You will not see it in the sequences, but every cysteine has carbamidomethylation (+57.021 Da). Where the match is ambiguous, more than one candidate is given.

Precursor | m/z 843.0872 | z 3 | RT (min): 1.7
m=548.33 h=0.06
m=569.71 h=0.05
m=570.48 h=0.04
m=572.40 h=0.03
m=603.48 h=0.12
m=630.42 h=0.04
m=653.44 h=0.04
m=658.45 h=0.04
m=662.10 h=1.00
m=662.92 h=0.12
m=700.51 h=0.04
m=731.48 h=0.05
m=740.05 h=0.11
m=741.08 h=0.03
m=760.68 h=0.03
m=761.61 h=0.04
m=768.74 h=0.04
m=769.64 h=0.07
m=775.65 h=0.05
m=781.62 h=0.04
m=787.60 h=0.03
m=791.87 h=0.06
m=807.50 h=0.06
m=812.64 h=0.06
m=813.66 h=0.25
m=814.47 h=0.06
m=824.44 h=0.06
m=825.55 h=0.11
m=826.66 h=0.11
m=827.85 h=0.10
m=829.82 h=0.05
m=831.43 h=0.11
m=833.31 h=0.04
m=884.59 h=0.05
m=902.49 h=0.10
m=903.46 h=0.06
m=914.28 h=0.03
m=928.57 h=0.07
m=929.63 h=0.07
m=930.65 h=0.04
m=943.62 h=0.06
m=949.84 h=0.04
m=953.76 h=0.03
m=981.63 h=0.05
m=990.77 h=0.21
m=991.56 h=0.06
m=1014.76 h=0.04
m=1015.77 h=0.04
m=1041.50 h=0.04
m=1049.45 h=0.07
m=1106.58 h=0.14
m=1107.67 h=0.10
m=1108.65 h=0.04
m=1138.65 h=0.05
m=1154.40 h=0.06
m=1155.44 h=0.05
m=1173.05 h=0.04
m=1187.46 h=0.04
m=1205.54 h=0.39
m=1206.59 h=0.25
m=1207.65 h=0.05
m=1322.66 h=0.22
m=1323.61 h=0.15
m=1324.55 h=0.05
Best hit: AFSLEPDAAFGVPSPDLIQYFSR - 0.99
Elemental formula: C118H171N27O35; Calculated mass: 2526.2431 Da; Intensity explained: 60%; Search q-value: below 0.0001; Observed mass: 2526.240 Da; Order taken from the database: A1-E5, P6-A8, P13-S14, D16-I18, Y20-R23
Peak labels: 548.33 b5; 572.40 y4; 603.48 b12²⁺; 662.10 y11²⁺; 700.51 y5; 740.05 y13²⁺; 813.66 y14²⁺; 831.43 b8; 902.49 b9; 903.46 b9+i; 990.77 y18²⁺; 1041.50 y8; 1049.45 b10; 1106.58 b11; 1107.67 b11+i; 1138.65 y9; 1205.54 b12; 1206.59 b12+i; 1322.66 y11; 1323.61 y11+i

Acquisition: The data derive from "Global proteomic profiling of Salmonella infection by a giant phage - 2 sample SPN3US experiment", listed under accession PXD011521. Cells pelleted and boiled in SDS buffer; SDS-PAGE with six gel slices per lane; TCEP reduction, iodoacetamide alkylation, trypsin digestion; label-free HPLC-ESI-MS/MS on an LTQ Orbitrap Velos Pro. Peptides were generated by digestion with trypsin. Run on LTQ Orbitrap Velos. Low-resolution MS/MS; allow 0.5 m/z on fragment masses.